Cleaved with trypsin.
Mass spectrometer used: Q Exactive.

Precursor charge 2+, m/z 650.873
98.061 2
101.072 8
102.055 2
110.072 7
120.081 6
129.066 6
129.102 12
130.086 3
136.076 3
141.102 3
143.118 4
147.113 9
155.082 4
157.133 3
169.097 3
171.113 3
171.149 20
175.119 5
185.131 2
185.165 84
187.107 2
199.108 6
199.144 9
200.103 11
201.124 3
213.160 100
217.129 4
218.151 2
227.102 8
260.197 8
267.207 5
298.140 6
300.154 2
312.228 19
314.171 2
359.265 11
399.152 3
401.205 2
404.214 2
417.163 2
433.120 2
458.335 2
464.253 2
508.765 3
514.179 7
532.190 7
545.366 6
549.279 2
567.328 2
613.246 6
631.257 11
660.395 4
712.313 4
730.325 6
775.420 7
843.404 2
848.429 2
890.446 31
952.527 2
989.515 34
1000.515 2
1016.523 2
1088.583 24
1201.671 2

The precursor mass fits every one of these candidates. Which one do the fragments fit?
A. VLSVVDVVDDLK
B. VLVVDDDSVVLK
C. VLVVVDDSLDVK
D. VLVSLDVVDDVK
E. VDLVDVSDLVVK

Chosen: B (VLVVDDDSVVLK). b and y ions matched: 5 for A, 14 for B, 7 for C, 6 for D and 5 for E.

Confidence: 0.99
Interpreted peaks:
213.160  b2
185.165  a2
989.515  y9
890.446  y8
1088.583  y10
171.149  internal VV-CO
312.228  b3
129.102  y1-H2O
359.265  y3
147.113  y1
199.144  internal VV
260.197  y2
775.420  y7
545.366  y5
660.395  y6
130.086  y1-NH3
169.097  internal SV-H2O
314.171  internal VVD
843.404  b8
401.205  internal DSVV
1201.671  y11
458.335  y4
417.163  internal DDSV
187.107  internal SV
433.120  internal DDDS